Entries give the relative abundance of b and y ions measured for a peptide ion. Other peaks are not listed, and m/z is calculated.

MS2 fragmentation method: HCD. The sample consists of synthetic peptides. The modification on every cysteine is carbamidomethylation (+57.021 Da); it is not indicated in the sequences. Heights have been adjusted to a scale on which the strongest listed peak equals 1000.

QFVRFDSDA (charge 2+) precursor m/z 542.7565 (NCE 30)
205.08:789 y2,276.13:192 b2,292.11:173 y3
440.72:96 b7++,498.23:577 b8++,531.30:58 b4
678.37:58 b5,710.31:519 y6,793.40:212 b6
809.38:1000 y7,880.43:173 b7,956.45:308 y8
995.46:212 b8

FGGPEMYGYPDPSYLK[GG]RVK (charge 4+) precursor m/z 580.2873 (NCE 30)
147.11:30 y1,205.10:10 b2,368.89:20 y8+++
402.28:20 y3,439.58:170 y10+++,460.79:20 y6++
488.21:90 b5,493.94:10 y11+++,504.30:20 y7++
552.83:960 y8++,610.34:120 y9++,619.25:210 b6
644.42:30 y4,658.87:1000 y10++,740.40:110 y11++
757.50:30 y5,768.91:310 y12++,782.32:20 b7
839.34:140 b8,850.44:90 y13++,920.57:20 y6
1007.60:30 y7,1104.65:100 y8

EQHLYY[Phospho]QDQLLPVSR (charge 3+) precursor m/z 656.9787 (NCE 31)
175.12:130 y1,229.64:150 y4++,361.22:40 y3
395.17:50 b3,458.27:1000 y4,508.25:50 b4
571.36:430 y5,579.22:130 b8++,643.25:50 b9++
671.31:120 b5,684.44:330 y6,812.50:50 y7
914.34:100 b6,927.53:40 y8,1042.40:30 b7
1285.49:50 b9

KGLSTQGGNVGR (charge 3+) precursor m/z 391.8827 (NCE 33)
166.11:20 y3++,175.12:390 y1,186.12:120 b2
223.13:20 y4++,232.14:740 y2,299.21:180 b3
308.18:20 b6++,331.21:410 y3,336.69:30 b7++
386.24:150 b4,445.25:280 y4,487.29:210 b5
502.27:270 y5,559.29:1000 y6,615.35:30 b6
672.37:10 b7,687.35:40 y7,729.39:30 b8
843.43:30 b9

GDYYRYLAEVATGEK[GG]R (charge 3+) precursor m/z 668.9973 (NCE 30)
173.06:20 b2,175.12:70 y1,273.65:20 y3++
336.12:20 b3,352.69:200 y5++,388.21:80 y6++
409.68:20 b6++,417.26:150 y2,437.74:30 y7++
466.22:70 b7++,501.74:90 b8++,546.30:100 y3
566.26:230 b9++,603.32:690 y4,615.79:60 b10++
651.31:20 b11++,655.28:70 b5,704.37:980 y5
753.90:20 y12++,775.41:950 y6,818.35:80 b6
835.44:60 y13++,874.47:230 y7,916.97:60 y14++
931.43:200 b7,974.48:30 y15++,1002.47:320 b8
1074.55:80 y9,1131.51:1000 b9,1230.58:180 b10
1301.62:80 b11

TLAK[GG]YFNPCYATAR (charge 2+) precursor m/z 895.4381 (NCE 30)
175.12:50 y1,215.14:180 b2,246.16:40 y2
286.18:60 b3,347.20:70 y3,418.24:110 y4
528.31:110 b4,581.30:50 y5,691.38:90 b5
741.33:50 y6,752.85:100 y11++,788.37:110 y12++
838.39:1000 y7,952.43:510 y8,1099.50:630 y9
1262.56:750 y10,1575.74:80 y12

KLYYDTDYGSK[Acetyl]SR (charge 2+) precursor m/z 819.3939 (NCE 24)
242.19:250 b2,262.15:40 y2,405.25:260 b3
519.29:60 y4,568.31:190 b4,576.31:290 y5
683.34:340 b5,698.80:140 y11++,739.37:660 y6
755.35:60 y12++,854.40:190 y7,899.41:460 b7
955.45:600 y8,1062.48:60 b8,1070.47:610 y9
1233.54:680 y10,1396.60:1000 y11,1509.69:360 y12

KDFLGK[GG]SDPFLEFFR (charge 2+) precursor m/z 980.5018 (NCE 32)
175.12:60 y1,244.13:100 b2,322.19:30 y2
391.20:90 b3,469.26:80 y3,504.28:90 b4
561.30:30 b5,598.30:80 y4,711.38:50 y5
785.41:40 y12++,803.44:70 b6,890.47:30 b7
955.50:1000 y7,1005.50:210 b8,1070.53:100 y8
1157.56:280 y9,1399.70:80 y10,1456.72:320 y11
1569.81:60 y12

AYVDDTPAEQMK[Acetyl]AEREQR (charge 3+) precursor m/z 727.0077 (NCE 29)
175.12:50 y1,235.11:510 b2,294.66:10 y4++
303.18:80 y2,334.18:60 b3,588.32:20 y4
609.31:80 y9++,665.28:20 b6,673.83:20 y10++
709.35:70 y11++,757.87:760 y12++,808.40:490 y13++
865.91:420 y14++,923.42:1000 y15++,972.96:850 y16++
1054.49:10 y17++

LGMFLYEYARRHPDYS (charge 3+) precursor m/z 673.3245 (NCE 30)
106.05:20 y1,171.11:130 b2,302.15:90 b3
449.22:30 b4,481.19:30 y4,582.78:60 y9++
618.25:10 y5,647.30:70 y10++,725.37:80 b6
728.83:420 y11++,785.38:610 y12++,858.91:790 y13++
875.43:10 b14++,924.43:350 y14++,952.94:1000 y15++

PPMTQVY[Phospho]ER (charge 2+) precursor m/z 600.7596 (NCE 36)
175.12:390 y1,195.11:80 b2,304.16:50 y2
326.15:60 b3,427.20:50 b4,438.19:10 y6++
547.19:280 y3,552.23:340 y8++,555.26:50 b5
646.26:400 y4,654.33:70 b6,774.32:70 y5
875.37:1000 y6,897.36:20 b7,1006.41:630 y7
1103.46:650 y8

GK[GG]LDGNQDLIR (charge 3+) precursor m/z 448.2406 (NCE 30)
175.12:550 y1,201.15:30 y3++,264.64:20 b4++
288.20:790 y2,300.17:270 b2,322.69:10 y5++
350.17:90 b6++,401.29:890 y3,413.25:190 b3
516.31:1000 y4,522.28:20 y9++,528.28:120 b4
585.30:150 b5,644.37:300 y5,699.34:90 b6
758.42:30 y6,815.44:70 y7,930.46:40 y8
942.43:20 b8

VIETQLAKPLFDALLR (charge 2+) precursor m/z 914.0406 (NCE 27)
175.12:70 y1,213.16:120 b2,288.20:20 y2
342.20:90 b3,442.27:30 b8++,443.25:60 b4
472.32:250 y4,536.83:10 y9++,571.31:180 b5
587.35:30 y5,628.89:20 y11++,684.39:200 b6
692.92:40 y12++,734.42:40 y6,743.44:250 y13++
755.43:160 b7,807.96:260 y14++,847.50:20 y7
864.51:60 y15++,883.52:50 b8,944.56:1000 y8
1072.65:290 y9,1143.69:370 y10,1256.77:160 y11
1355.76:70 b12,1384.83:50 y12,1485.88:30 y13